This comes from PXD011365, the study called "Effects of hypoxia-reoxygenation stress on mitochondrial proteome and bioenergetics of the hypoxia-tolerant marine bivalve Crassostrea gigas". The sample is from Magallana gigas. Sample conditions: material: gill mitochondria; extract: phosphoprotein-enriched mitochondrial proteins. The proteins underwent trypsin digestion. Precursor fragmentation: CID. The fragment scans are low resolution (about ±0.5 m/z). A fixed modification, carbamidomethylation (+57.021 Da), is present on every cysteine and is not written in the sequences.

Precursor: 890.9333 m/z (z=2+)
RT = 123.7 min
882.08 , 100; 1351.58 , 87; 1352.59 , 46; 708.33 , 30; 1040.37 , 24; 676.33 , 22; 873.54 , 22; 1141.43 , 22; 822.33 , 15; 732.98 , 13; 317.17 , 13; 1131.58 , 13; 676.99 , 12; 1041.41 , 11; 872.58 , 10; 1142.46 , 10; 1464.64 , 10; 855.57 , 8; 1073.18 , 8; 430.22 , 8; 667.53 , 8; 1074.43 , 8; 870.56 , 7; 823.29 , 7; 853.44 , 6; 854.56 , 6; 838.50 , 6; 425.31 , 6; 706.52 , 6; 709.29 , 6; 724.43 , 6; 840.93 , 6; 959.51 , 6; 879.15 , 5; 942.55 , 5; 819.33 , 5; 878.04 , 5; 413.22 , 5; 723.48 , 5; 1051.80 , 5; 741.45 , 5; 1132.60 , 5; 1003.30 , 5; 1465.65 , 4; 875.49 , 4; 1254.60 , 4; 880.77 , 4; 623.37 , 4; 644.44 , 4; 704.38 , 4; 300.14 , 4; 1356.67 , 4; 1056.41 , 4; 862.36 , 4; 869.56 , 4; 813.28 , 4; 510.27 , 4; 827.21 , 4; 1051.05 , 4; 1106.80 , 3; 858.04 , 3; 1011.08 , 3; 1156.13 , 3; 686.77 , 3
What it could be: {"QGMLPLTFANPADYDK": 0.99}
Chemical formula: C80H121N19O25S; Measured neutral mass: 1779.852 Da
Peak assignments:
708.33  y6
822.33  y7
1040.37  y9
1141.43  y10
1254.60  y11
1351.58  y12
676.33  y12++
1464.64  y13
732.98  y13++
317.17  b3
430.22  b4
741.45  b7
959.51  b9
1356.67  b13
667.53  y12-H2O++
300.14  b3-NH3
413.22  b4-NH3
510.27  b5-NH3
623.37  b6-NH3
942.55  b9-NH3
1056.41  b10-NH3
882.08  precursor-H2O++
709.29  y6 iso1
823.29  y7 iso1
1041.41  y9 iso1
1142.46  y10 iso1
1352.59  y12 iso1
1465.65  y13 iso1